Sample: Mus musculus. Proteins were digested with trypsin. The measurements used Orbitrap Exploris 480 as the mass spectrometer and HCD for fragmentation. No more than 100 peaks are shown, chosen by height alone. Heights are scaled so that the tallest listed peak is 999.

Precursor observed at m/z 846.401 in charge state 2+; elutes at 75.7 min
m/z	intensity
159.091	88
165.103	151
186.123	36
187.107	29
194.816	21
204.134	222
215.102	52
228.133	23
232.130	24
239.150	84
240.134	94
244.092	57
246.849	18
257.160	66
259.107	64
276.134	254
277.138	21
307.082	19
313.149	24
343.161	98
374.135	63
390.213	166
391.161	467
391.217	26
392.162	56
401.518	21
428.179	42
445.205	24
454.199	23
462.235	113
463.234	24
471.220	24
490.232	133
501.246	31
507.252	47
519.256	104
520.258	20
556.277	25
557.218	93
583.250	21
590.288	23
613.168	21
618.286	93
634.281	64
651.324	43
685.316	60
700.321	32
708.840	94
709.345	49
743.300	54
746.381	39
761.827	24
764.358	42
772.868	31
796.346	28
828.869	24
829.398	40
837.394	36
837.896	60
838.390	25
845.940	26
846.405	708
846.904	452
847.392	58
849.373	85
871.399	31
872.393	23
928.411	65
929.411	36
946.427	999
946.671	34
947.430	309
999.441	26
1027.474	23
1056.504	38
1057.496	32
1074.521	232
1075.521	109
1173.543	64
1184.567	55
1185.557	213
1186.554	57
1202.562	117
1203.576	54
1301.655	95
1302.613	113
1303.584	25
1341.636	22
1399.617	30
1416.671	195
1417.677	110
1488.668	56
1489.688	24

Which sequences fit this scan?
{"FQDVQKPSQDEWGK": "99%"}

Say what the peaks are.
y8 946.427, parent(2+) 846.405, b3 391.161, parent(2+) M+1 846.904, y8 M+1 947.430, b2 276.134, y9 1074.521, y2 204.134, y10-NH3 1185.557, y12 1416.671, y3 390.213, b4 490.232, y10 1202.562, a4 462.235, y12 M+1 1417.677, y9 M+1 1075.521, y4 519.256, internal QDV 343.161, y11 1301.655, y12(2+) 708.840, internal PSQDE 557.218, b5 618.286, immonium W 159.091, y7 849.373, internal QK 257.160, y8-H2O 928.411, b2-NH3 259.107, b10 1173.543, y5 634.281, b3-NH3 374.135, parent-NH3(2+) 837.896, internal QD 244.092, y10-NH3 M+1 1186.554, b12 1488.668, b3 M+1 392.162, y10-H2O 1184.567, y10 M+1 1203.576, internal PSQDEW 743.300, internal DV 215.102, y12(2+) M+1 709.345, y11(2+) 651.324, internal PSQD 428.179, b6 746.381, y9-H2O 1056.504, parent-H2O(2+) 837.394, y8-H2O M+1 929.411, y2-H2O 186.123, y12-NH3(2+) 700.321, y13(2+) 772.868, y4-H2O 501.246, y2-NH3 187.107, y3 M+1 391.217, internal QDVQ 471.220, internal PSQ 313.149, internal VQ 228.133, a5 590.288, b2 M+1 277.138, y4 M+1 520.258